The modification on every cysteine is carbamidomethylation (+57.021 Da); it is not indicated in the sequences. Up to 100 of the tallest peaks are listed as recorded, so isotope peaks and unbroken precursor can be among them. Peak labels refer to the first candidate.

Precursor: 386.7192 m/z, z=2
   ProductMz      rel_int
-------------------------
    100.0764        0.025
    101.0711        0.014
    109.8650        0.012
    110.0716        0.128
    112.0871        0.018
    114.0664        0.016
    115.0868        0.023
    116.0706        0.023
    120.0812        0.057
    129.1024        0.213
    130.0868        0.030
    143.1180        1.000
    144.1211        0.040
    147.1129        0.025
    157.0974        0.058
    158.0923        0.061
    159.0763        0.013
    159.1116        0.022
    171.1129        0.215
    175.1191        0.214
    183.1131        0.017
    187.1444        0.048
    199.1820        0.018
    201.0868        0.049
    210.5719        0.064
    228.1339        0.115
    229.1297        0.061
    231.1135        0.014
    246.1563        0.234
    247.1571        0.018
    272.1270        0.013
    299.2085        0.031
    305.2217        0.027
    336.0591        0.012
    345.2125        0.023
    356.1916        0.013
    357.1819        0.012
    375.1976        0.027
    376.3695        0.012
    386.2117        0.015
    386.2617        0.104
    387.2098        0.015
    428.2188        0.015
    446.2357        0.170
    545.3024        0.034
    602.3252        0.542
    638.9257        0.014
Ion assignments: 175.12 = y1, 246.16 = y2, 375.20 = y3, 446.24 = y4, 545.30 = y5, 602.33 = y6, 171.11 = b2, 228.13 = b3, 158.09 = y1-17, 229.13 = y2-17, 143.12 = a2, 129.10 = internal-VG-28, 157.10 = internal-VG, 201.09 = internal-AE, 112.09 = immonium R-17, 144.12 = a2 isotope, 247.16 = y2 isotope
Peptide: AVGVAEAR
Estimated probability: 99%
Modifications: none
Elemental formula: C32H57N11O11
Monoisotopic mass: 771.4239 Da
Precursor error: -0.1 ppm
Matched intensity: 78%
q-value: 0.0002
Measured neutral mass: 771.424 Da
Order taken from the database: A1-V2

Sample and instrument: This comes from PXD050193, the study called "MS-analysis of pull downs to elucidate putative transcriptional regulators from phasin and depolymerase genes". This one is from Cupriavidus necator H16. Digestion of the proteins employed trypsin. Note that the instrument was Q Exactive HF. These are deconvoluted peaks, so an ion of higher charge, the precursor included, can appear at its 1+ m/z.